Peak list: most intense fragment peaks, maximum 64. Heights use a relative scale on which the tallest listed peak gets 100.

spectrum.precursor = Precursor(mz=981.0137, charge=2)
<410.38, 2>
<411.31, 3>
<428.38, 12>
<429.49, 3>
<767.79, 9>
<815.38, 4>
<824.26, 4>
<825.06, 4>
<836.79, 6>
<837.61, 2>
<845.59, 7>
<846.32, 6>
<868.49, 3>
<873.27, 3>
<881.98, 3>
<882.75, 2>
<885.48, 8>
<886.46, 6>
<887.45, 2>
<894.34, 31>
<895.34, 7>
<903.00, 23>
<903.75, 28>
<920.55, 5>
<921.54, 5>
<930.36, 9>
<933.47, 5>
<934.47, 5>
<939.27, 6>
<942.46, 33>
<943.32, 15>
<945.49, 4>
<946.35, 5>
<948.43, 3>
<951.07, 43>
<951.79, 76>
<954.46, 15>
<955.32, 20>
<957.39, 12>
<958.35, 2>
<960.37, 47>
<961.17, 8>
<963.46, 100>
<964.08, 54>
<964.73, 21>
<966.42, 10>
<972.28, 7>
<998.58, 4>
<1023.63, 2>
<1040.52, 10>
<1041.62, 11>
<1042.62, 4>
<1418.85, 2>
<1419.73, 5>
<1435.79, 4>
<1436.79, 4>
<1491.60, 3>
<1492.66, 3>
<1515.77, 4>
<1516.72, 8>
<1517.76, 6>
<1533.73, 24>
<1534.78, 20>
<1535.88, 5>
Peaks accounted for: 410.38 is y3-H2O, 411.31 is y3-NH3, 428.38 is y3, 429.49 is y3 M+1, 894.34 is b18(2+), 920.55 is y9-H2O, 948.43 is b9-H2O, 966.42 is b9, 1023.63 is b10, 1418.85 is b15, 1435.79 is y14-NH3, 1436.79 is y14-NH3 M+1, 1515.77 is b16-H2O, 1516.72 is b16-NH3, 1517.76 is b16-NH3 M+1, 1533.73 is b16, 1534.78 is b16 M+1
Plausible peptides:
  SARPPGRPFGSGPPGDRPR [90%]
PTMs: none | Elemental formula: C84H133N31O24 | Calculated monoisotopic mass: 1960.0140 Da | Precursor error: -0.6 ppm | Intensity explained: 18% | Backbone bonds with an ion: 5 of 18 | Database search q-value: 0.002 | Protein: Small ribosomal subunit protein eS10z (RPS10-1, P0DKK8) | Residues: 94-112 | Species: Oryza sativa | Precursor neutral mass: 1960.013 Da | Residues whose order the peaks leave open: S1-F9, S11-G15, R17-P18

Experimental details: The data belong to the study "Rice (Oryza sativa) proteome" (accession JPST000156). The sample comes from Oryza sativa. Recorded for this sample: material: undifferentiated cultured cells; extract: tryptic digest. Protease: trypsin. Instrument = LTQ Orbitrap. Low-resolution MS/MS; allow 0.5 m/z on fragment masses.